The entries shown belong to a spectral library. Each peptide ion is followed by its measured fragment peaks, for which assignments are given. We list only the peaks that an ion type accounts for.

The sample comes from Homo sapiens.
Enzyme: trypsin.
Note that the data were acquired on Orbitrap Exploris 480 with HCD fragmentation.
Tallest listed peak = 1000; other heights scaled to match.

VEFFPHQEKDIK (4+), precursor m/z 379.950
120.081(1000)[imm. F] 129.102(258)[y1-H2O] 130.086(123)[y1-NH3] 147.113(274)[y1] 201.123(137)[a2]
229.119(57)[b2] 260.196(232)[y2] 449.242(157)[y7^2+] 497.766(163)[y8^2+] 571.302(52)[y9^2+]
735.345(60)[internal PHQEKD] 760.419(51)[y6]
Confidence in the match: 0.99

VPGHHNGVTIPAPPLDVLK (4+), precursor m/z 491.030
129.102(553)[y1-H2O] 130.086(226)[y1-NH3] 141.102(296)[internal PA-CO] 147.113(408)[y1] 169.097(250)[internal PA]
169.134(505)[a2] 173.129(148)[internal VT-CO] 197.128(298)[b2] 201.122(116)[internal VT] 258.145(278)[internal GVT]
326.171(313)[internal PLD] 342.716(128)[y6^2+] 350.171(230)[b7^2+] 391.246(824)[y7^2+] 399.704(224)[b8^2+]
423.224(344)[internal PPLD] 425.238(276)[internal PLDV] 441.222(1000)[b9-H2O^2+] 450.228(586)[b9^2+] 497.764(397)[b10-H2O^2+]
506.769(271)[b10^2+] 522.290(185)[internal PPLDV] 684.429(974)[y6] 699.335(148)[b7] 781.483(813)[y7]
798.401(138)[b8] 881.439(394)[b9-H2O] 899.448(218)[b9] 1012.533(181)[b10]
Confidence in the match: 0.99

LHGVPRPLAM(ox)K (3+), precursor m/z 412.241
129.102(1000)[y1-H2O] 130.086(179)[y1-NH3] 147.113(237)[y1] 223.155(260)[a2] 230.150(65)[y2-CH4SO]
251.150(529)[b2] 294.153(124)[y2] 308.171(58)[b3] 374.546(799)[y10^3+] 379.228(150)[b7^2+]
382.741(245)[y7-CH4SO^2+] 390.907(59)[p-CH4SO^3+] 410.250(43)[internal GVPR] 414.743(495)[y7^2+] 460.786(339)[y9-CH4SO^2+]
464.281(42)[y8^2+] 492.785(226)[y9^2+] 511.324(43)[y5-CH4SO] 529.318(138)[y10-CH4SO^2+] 561.316(68)[y10^2+]
561.815(71)[y10^2+ M+1] 575.320(67)[y5] 682.370(46)[internal PRPLAM(ox)] 764.476(216)[y7-CH4SO] 828.472(255)[y7]
920.572(43)[y9-CH4SO]
Confidence in the match: 0.99

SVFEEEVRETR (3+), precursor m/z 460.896
120.081(452)[imm. F] 158.092(34)[y1-NH3] 159.113(1000)[a2] 175.121(117)[y1] 187.108(118)[b2]
249.123(126)[internal FE-CO] 259.140(20)[y2-NH3] 276.166(264)[y2] 277.118(68)[internal FE] 330.693(118)[y5^2+]
395.215(57)[y6^2+] 405.208(36)[y3] 450.729(24)[y7-H2O^2+] 515.251(40)[y8-H2O^2+] 524.256(235)[y8^2+]
544.280(41)[y4-NH3] 588.784(25)[y9-H2O^2+] 589.276(30)[y9-NH3^2+] 597.790(970)[y9^2+] 643.348(38)[y5-NH3]
647.319(33)[y10^2+] 901.438(100)[y7-NH3] 1030.479(44)[y8-NH3]
Confidence in the match: 0.99